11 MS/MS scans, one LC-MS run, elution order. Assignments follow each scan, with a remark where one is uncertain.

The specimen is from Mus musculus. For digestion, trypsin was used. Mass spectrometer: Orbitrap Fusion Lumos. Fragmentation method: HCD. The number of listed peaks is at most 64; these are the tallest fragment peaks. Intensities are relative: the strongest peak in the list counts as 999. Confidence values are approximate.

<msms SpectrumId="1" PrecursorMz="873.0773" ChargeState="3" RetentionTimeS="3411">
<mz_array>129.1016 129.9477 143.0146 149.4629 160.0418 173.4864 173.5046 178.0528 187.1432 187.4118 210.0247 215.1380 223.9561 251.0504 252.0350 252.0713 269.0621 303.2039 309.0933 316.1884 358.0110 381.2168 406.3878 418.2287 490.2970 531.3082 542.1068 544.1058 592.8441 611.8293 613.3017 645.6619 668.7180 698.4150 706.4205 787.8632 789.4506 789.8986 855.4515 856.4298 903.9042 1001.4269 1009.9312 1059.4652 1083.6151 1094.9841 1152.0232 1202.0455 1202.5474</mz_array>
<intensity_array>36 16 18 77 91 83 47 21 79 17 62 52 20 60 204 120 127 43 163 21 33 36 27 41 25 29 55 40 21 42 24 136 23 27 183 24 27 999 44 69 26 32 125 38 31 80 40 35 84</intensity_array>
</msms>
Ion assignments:
y19++	1009.9312
y20++	1059.4652
y21++	1094.9841
y23++	1202.0455
b2	215.1380
b3	316.1884
y1-H2O	129.1016
y19-NH3++	1001.4269
a2	187.1432
y23++ isotope	1202.5474
Suggested sequence: TITIAVPDKATHDGSSC(cam)GDDRN(deam)SAK, 50%

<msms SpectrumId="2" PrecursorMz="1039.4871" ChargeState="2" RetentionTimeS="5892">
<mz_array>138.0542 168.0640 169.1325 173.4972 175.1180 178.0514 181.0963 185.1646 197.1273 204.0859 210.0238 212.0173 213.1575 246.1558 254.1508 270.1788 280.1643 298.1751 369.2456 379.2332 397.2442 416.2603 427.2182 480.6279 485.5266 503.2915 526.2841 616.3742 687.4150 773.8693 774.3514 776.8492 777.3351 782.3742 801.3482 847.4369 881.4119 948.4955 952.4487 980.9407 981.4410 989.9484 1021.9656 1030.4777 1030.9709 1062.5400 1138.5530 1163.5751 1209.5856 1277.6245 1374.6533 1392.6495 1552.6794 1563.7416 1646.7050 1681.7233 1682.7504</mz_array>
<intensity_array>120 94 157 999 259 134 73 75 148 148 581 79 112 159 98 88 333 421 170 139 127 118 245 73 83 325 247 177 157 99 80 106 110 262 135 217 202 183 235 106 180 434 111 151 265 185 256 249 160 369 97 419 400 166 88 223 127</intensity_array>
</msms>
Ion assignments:
y1	175.1180
y2	246.1558
y4	416.2603
y5	503.2915
y6	616.3742
y7	687.4150
y8	847.4369
y9	948.4955
y10	1062.5400
y11	1163.5751
y12	1277.6245
y13	1392.6495
y14	1552.6794
y14++	776.8492
y15	1681.7233
y18++	989.9484
b2	197.1273
b3	298.1751
b4	397.2442
b5	526.2841
b7	801.3482
y13-H2O	1374.6533
y18-H2O++	980.9407
y18-NH3++	981.4410
b3-H2O	280.1643
b4-H2O	379.2332
a2	169.1325
a3	270.1788
a4	369.2456
p-H2O++	1030.4777
p-NH3++	1030.9709
internal PTVE	427.2182
Suggested sequence: VPTVEC(cam)N(deam)NTNTC(cam)ALSGLAR, 98%
Modified residues: carbamidomethylation on C6, deamidation on N7 and carbamidomethylation on C12
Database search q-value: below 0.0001
Taxon: Mus musculus

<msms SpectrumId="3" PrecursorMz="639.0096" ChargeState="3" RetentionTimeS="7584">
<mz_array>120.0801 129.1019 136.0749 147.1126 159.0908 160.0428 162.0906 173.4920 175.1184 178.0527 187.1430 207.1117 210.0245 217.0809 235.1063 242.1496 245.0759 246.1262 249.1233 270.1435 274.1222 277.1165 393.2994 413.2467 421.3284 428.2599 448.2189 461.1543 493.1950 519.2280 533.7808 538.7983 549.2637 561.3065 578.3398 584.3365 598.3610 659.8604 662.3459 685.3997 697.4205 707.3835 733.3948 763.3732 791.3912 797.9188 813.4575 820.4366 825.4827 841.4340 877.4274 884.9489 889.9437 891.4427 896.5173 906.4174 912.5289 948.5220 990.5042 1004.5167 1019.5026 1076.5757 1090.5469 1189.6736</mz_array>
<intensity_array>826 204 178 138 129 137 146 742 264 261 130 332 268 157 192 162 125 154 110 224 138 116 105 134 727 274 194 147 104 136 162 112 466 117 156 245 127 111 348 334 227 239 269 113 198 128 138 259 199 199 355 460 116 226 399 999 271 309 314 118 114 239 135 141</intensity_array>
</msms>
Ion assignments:
y1	175.1184
y4	448.2189
y5	549.2637
y6	662.3459
y7	791.3912
y8	906.4174
y9	1019.5026
y10	1090.5469
b6	584.3365
b7	697.4205
b8	825.4827
b8++	413.2467
b9	896.5173
y17-H2O++	884.9489
Suggested sequence: KLGGDLLQALN(deam)EITESGR, 99%
Modified residues: deamidation on N11
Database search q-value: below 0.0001
Taxon: Mus musculus

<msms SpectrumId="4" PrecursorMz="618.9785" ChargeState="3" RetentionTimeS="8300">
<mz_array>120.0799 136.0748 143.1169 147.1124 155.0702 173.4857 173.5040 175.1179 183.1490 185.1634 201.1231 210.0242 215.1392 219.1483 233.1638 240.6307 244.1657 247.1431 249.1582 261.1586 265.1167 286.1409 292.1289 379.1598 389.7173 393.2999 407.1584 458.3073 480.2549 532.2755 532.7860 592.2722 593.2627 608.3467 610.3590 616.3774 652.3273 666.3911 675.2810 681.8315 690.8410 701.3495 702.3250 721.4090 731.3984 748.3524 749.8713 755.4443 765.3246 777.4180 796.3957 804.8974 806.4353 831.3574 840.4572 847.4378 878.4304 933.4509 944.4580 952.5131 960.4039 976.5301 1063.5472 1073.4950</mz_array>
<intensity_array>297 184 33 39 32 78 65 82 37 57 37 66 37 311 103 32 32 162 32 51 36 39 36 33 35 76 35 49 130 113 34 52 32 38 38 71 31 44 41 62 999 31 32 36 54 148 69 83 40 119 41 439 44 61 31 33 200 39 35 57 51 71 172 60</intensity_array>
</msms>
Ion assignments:
y1	175.1179
y4	458.3073
y6	616.3774
y7	731.3984
y13++	690.8410
y14++	748.3524
y15++	804.8974
y16++	878.4304
b2	247.1431
y13-H2O++	681.8315
a2	219.1483
internal LS	201.1231
internal TL	215.1392
internal FL-CO	233.1638
internal FL	261.1586
immonium F	120.0799
Suggested sequence: VFLDPNTLSDDGTVALR plus a sodium ion in place of a proton (+21.982 Da), site not determined, 90%
Taxon: Mus musculus

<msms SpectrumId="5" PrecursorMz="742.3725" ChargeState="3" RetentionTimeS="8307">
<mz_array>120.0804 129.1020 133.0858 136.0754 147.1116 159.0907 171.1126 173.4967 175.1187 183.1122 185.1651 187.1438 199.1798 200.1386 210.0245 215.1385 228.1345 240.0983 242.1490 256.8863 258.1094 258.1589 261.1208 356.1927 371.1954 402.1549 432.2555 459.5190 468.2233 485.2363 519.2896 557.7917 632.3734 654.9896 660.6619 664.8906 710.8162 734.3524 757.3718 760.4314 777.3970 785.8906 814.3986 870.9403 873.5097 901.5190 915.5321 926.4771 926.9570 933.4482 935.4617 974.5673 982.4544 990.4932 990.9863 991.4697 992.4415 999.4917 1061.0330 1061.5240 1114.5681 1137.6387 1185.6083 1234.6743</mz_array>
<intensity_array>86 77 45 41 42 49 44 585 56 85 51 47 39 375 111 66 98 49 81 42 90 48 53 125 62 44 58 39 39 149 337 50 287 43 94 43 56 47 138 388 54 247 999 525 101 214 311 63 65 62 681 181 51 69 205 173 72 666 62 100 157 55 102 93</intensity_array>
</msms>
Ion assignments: none
Suggested sequence: no peptide assigned

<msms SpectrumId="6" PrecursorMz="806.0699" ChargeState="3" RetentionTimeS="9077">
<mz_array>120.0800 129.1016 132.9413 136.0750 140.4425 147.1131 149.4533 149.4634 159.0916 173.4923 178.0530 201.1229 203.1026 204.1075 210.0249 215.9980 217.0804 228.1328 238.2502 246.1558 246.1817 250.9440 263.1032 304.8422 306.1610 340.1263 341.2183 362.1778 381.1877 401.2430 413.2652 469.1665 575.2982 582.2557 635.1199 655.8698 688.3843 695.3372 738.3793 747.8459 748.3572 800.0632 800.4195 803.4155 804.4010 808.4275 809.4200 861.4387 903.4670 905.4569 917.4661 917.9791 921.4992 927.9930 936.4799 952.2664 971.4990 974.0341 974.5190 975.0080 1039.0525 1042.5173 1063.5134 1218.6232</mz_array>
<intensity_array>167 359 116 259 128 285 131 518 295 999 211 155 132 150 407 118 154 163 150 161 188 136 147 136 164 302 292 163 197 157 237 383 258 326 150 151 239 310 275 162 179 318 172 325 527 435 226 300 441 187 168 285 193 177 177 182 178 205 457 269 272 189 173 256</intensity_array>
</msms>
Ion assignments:
y1	147.1131
y2	246.1817
y6	688.3843
y7	803.4155
y10++	575.2982
y13++	747.8459
y14++	804.4010
y16++	917.4661
y17++	974.0341
y19+++	738.3793
b3	340.1263
b4	469.1665
b5	582.2557
b6	695.3372
b7	808.4275
b8	921.4992
y1-H2O	129.1016
p-NH3+++	800.0632
immonium W	159.0916
Suggested sequence: DSHELLLLSEESMKDAWGQVK at M+1, 99%
Modified residues: none
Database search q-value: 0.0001
Taxon: Mus musculus

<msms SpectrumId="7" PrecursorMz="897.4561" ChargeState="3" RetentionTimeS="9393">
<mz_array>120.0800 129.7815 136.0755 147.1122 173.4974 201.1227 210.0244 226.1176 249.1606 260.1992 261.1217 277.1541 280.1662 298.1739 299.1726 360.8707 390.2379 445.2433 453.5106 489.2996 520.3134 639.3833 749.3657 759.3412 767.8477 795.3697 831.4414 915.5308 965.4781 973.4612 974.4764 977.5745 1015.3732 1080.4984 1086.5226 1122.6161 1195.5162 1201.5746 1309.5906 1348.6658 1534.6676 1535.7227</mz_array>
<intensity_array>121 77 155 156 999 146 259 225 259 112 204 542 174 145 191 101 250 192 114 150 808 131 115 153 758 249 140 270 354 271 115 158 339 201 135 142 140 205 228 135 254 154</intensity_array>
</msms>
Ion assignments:
y1	147.1122
y2	260.1992
y4	520.3134
y6	795.3697
y8	965.4781
y9	1080.4984
y11	1309.5906
y13	1534.6676
y13++	767.8477
b2	277.1541
b3	390.2379
b4	489.2996
b8	915.5308
y13-NH3++	759.3412
a2	249.1606
internal QP	226.1176
internal PY	261.1217
internal QGL	299.1726
immonium Y	136.0755
Suggested sequence: IYIVQGLQLQPQDNN(deam)GLC(cam)DPYIK, 98%
Modified residues: deamidation on N15 and carbamidomethylation on C18
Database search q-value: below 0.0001
Taxon: Mus musculus

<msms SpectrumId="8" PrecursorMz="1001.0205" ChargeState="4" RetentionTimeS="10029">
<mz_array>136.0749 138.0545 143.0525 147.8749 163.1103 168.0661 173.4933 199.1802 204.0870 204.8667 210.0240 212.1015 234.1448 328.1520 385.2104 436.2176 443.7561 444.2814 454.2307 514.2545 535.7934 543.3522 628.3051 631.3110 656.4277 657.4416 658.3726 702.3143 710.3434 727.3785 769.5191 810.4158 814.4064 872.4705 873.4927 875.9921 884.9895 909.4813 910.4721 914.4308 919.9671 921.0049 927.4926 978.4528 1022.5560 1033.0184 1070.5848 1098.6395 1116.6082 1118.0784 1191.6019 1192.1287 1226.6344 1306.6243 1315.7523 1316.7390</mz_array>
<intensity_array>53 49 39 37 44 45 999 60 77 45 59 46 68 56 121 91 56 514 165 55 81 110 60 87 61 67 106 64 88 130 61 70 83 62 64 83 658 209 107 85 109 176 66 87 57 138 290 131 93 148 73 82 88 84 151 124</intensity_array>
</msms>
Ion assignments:
y2	234.1448
y4	444.2814
y5	543.3522
y6	656.4277
y7	769.5191
y13	1315.7523
y13++	658.3726
y18++	884.9895
b6	628.3051
b7	727.3785
b8	814.4064
b9	927.4926
y18-H2O++	875.9921
b7-NH3	710.3434
b9-H2O	909.4813
b9-NH3	910.4721
internal PTE	328.1520
internal PPSAT	454.2307
internal PTEPNY	702.3143
immonium Y	136.0749
Suggested sequence: NVQASQVSLPTEPNYFQASVAPPSATPSSSTSLLVPLSK at M+1, 90%
Modified residues: none
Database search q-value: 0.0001
Taxon: Mus musculus

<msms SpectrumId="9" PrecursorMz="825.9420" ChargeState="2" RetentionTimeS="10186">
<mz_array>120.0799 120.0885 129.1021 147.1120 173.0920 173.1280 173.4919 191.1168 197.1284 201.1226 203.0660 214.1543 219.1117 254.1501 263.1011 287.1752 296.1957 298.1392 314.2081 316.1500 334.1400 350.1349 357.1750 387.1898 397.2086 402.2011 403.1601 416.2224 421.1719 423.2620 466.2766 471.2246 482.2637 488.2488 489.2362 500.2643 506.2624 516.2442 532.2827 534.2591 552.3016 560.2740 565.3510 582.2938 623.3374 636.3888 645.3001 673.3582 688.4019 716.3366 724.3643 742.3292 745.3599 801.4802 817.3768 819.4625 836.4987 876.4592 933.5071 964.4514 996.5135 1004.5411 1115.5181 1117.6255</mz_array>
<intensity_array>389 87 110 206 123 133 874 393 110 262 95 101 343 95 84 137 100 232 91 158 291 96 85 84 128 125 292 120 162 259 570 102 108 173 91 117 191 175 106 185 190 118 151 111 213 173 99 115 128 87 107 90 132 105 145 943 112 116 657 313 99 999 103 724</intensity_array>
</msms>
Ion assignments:
y1	147.1120
y3	423.2620
y4	552.3016
y5	623.3374
y7	819.4625
y8	933.5071
y9	1004.5411
y10	1117.6255
b2	219.1117
b3	334.1400
b4	421.1719
b5	534.2591
y1-H2O	129.1021
b4-H2O	403.1601
b5-H2O	516.2442
a2	191.1168
a5	506.2624
internal SL-CO	173.1280
internal PV	197.1284
internal SL	201.1226
internal DS	203.0660
internal FD	263.1011
internal SLL-H2O	296.1957
internal DSL-H2O	298.1392
internal SLL	314.2081
internal DSL	316.1500
internal FDS	350.1349
internal PVAE	397.2086
internal PVAEY	560.2740
internal PVAEYL	673.3582
immonium F	120.0799
Suggested sequence: AFDSLLANPVAEYLK, 99%
Modified residues: none
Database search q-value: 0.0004
Taxon: Mus musculus
Peptide ends: one end was not made by the enzyme

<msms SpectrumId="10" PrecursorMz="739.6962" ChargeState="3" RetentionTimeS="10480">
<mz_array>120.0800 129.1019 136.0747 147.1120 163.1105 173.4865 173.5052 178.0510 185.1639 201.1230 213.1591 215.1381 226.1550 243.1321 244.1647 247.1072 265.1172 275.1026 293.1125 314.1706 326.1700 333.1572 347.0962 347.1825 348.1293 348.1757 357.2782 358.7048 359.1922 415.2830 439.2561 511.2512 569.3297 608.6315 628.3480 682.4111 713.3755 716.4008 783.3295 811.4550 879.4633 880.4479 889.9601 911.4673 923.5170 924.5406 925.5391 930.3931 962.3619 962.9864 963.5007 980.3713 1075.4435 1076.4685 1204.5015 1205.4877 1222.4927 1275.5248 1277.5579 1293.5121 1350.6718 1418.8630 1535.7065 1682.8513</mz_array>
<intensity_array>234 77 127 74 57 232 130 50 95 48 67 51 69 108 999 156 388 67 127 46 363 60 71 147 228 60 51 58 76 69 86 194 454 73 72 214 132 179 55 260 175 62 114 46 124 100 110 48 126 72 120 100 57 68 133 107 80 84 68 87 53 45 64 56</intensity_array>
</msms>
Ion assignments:
y1	147.1120
y2	244.1647
y3	359.1922
y5	569.3297
y6	682.4111
y7	811.4550
y8	924.5406
y17++	962.9864
b2	293.1125
b8	980.3713
b10	1222.4927
y1-H2O	129.1019
y2-H2O	226.1550
y16-H2O++	880.4479
b2-H2O	275.1026
b8-H2O	962.3619
b9-H2O	1075.4435
b10-H2O	1204.5015
b10-NH3	1205.4877
b11-H2O	1275.5248
a2	265.1172
internal IE-CO	215.1381
internal IE	243.1321
internal IEA	314.1706
internal PID	326.1700
internal FGQ	333.1572
internal LPID	439.2561
immonium F	120.0800
immonium Y	136.0747
y8 isotope	925.5391
Suggested sequence: EYFGQFGEIEAIELPIDPK plus a sodium ion in place of a proton (+21.982 Da), site not determined, 90%
Taxon: Mus musculus

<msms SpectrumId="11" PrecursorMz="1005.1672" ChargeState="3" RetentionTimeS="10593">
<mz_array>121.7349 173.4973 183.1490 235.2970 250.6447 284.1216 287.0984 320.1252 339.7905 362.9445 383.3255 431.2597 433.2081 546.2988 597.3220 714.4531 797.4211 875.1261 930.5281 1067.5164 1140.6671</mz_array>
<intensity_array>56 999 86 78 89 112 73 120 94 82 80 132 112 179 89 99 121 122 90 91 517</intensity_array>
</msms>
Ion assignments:
y4	431.2597
y7	714.4531
y9	930.5281
y11	1140.6671
b4	433.2081
b5	546.2988
internal GFD	320.1252
internal PLSEAV	597.3220
Suggested sequence: LGFDIVGYGC(cam)STC(cam)VGNTAPLSEAVLNAVK at M+1, 60%